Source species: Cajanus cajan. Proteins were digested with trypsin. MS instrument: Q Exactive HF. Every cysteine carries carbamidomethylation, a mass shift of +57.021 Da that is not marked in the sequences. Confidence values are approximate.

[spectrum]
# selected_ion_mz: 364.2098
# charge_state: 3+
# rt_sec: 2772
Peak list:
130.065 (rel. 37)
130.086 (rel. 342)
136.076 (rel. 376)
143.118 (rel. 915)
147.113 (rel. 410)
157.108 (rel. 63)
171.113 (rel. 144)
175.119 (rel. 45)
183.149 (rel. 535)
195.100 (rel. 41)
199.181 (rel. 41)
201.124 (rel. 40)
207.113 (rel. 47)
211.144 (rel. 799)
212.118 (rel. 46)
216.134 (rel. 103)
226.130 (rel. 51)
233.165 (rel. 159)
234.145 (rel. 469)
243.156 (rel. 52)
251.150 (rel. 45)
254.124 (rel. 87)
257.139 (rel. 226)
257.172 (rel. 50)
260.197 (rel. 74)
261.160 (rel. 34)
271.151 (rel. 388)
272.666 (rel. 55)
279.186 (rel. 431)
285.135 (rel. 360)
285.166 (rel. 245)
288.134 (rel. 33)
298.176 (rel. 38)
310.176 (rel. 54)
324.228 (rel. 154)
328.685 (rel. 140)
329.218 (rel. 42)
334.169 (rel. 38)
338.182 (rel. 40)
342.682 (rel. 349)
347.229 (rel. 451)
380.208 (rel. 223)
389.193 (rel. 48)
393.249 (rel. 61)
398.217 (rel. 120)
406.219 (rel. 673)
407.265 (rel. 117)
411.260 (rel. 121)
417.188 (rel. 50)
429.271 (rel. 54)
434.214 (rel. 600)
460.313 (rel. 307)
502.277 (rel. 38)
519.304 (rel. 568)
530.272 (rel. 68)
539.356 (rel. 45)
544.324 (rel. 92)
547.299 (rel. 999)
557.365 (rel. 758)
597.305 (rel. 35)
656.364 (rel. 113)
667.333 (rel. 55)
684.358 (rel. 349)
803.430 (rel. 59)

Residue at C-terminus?
K, that is, lysine.

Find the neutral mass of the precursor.
Computed: 1089.608 Da. Method: (m/z − 1.00728) × 3.

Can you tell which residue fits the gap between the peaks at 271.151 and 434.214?
Difference 163.063, in line with tyrosine (Y) (residue mass 163.063).

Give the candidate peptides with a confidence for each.
RNYLHFIK 0.99

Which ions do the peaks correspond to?
147.113 y1 +K | 260.197 y2 +I | 407.265 y3 +F | 544.324 y4 +H | 272.666 y4++ | 271.151 b2 +RN | 434.214 b3 +Y | 547.299 b4 +L | 684.358 b5 +H | 342.682 b5++ | 130.086 y1-NH3 | 254.124 b2-NH3 | 417.188 b3-NH3 | 530.272 b4-NH3 | 667.333 b5-NH3 | 334.169 b5-NH3++ | 243.156 a2 | 406.219 a3 | 519.304 a4 | 656.364 a5 | 398.217 internal-LHF | 136.076 immonium Y

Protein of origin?
Small ribosomal subunit protein uS17 (KK1_003627, A0A151SRB5), residues 86 to 93; the same sequence is also encoded elsewhere (other genes: 1).